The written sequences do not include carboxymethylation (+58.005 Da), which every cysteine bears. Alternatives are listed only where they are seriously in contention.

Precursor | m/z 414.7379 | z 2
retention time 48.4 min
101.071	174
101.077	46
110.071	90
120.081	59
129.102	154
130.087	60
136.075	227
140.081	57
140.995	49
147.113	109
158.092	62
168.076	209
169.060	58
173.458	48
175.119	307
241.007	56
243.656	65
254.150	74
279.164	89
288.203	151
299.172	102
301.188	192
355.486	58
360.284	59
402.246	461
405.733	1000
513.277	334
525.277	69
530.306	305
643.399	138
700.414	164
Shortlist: {"QGLQNLR": "secure"}
Elemental formula: C34H61N13O11; Precursor error: -0.1 ppm; Backbone bonds with an ion: 5 of 6; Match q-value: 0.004; Protein: Syntaxin-4 (Stx4, P70452); Position in protein: 81-87; Organism: Mus musculus; Neutral mass: 827.461 Da
Peak assignments: 101.071 = a1; 158.092 = a2; 168.076 = b2-H2O; 169.060 = b2-NH3; 175.119 = y1; 288.203 = y2; 299.172 = b3; 402.246 = y3; 405.733 = p-H2O^2; 513.277 = y4-NH3; 530.306 = y4; 700.414 = y6

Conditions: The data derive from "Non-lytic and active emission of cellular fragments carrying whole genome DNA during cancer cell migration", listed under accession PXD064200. organism=Mus musculus. Proteins were cut into peptides with trypsin. Data were collected on Orbitrap Fusion.